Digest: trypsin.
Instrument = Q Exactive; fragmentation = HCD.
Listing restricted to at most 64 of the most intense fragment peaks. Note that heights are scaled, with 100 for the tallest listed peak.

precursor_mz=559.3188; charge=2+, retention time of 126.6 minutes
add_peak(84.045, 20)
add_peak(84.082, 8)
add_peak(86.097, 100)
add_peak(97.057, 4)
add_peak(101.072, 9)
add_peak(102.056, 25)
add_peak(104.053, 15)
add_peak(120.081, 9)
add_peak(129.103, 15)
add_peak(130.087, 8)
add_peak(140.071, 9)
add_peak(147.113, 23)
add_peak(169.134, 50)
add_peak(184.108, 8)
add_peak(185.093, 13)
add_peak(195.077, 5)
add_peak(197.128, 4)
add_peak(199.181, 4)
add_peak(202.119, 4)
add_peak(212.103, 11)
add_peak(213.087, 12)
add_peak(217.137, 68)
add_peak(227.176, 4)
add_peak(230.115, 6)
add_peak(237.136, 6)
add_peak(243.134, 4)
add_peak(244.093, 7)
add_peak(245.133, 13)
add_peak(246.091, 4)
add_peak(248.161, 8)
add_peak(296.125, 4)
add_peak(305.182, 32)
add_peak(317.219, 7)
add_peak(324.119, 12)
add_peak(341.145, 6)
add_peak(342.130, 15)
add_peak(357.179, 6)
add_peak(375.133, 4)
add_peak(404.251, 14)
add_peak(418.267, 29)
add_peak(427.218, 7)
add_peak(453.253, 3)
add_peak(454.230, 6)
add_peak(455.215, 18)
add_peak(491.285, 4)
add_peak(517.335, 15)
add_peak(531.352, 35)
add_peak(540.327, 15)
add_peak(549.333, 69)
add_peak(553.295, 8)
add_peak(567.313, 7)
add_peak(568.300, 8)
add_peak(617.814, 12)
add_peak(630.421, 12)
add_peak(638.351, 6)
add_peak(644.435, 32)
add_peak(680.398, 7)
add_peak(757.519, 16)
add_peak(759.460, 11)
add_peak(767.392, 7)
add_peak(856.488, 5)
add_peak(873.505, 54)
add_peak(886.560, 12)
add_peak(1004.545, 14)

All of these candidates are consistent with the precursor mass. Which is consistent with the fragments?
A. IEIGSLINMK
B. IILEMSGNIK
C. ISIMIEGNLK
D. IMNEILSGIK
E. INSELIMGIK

It is D, IMNEILSGIK.

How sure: 0.99
Labelled peaks:
imm L/I	86.10
a2	217.14
y8	873.51
imm E	102.06
y1	147.11
imm E-H2O	84.05
y5	517.34
y1-H2O	129.10
imm M	104.05
y4	404.25
y9	1004.55
b2	245.13
y6	630.42
y7	759.46
imm K-NH3	84.08
y1-NH3	130.09
y3	317.22
NEI internal	357.18
MNE internal	375.13
Another precursor seems to contribute: QTELLLLGTK, charge 2, m/z 558.34; its peaks: b2 230.12, y2 248.16, y3 305.18, y4 418.27, y5 531.35, y6 644.44, y7 757.52, y8 886.56